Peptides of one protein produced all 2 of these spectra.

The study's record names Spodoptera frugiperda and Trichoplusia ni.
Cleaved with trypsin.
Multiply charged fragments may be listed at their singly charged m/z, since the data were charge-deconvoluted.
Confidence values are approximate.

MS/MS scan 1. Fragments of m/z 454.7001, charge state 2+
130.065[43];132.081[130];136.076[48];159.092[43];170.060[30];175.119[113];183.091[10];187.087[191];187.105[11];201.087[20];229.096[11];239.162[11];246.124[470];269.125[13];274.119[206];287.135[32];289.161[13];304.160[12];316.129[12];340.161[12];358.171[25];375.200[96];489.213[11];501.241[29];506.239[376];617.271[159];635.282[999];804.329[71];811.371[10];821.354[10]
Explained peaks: 175.119 y1 +R, 304.160 y2 +E, 375.200 y3 +A, 506.239 y4 +M, 635.282 y5 +E, 821.354 y6 +W, 274.119 b2 +SW, 287.135 y2-NH3, 358.171 y3-NH3, 489.213 y4-NH3, 617.271 y5-H2O, 804.329 y6-NH3, 246.124 a2, 201.087 internal-AE, 316.129 internal-WE, 159.092 W immonium
First choice: SWEMAER
P(correct): 99%
Alternatives: none close

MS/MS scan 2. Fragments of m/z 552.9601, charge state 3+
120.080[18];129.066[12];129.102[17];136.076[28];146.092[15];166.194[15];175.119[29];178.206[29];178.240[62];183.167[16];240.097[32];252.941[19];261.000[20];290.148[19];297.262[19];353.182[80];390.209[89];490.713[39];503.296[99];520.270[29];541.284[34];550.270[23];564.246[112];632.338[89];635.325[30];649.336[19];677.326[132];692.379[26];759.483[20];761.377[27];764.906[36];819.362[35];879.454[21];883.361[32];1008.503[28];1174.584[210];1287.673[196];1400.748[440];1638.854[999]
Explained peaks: 175.119 y1 +R, 390.209 y3 +SQ, 503.296 y4 +L, 632.338 y5 +E, 761.377 y6 +E, 1174.584 y9 +RQE, 1287.673 y10 +L, 1400.748 y11 +L, 764.906 y12++ +Q, 635.325 y10-H2O++, 240.097 b2-NH3, 353.182 b3-NH3, 1008.503 b8-NH3
First choice: QQLLRQEEELSQR
P(correct): 99%
Alternatives: none close

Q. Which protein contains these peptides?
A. Hrp65 protein-like (LOC113497793, A0A7E5VYF5, Trichoplusia ni).

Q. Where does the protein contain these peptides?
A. SWEMAER (544-550), QQLLRQEEELSQR (561-573).

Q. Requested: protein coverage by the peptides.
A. Sequence coverage: 20/655 residues, 3%.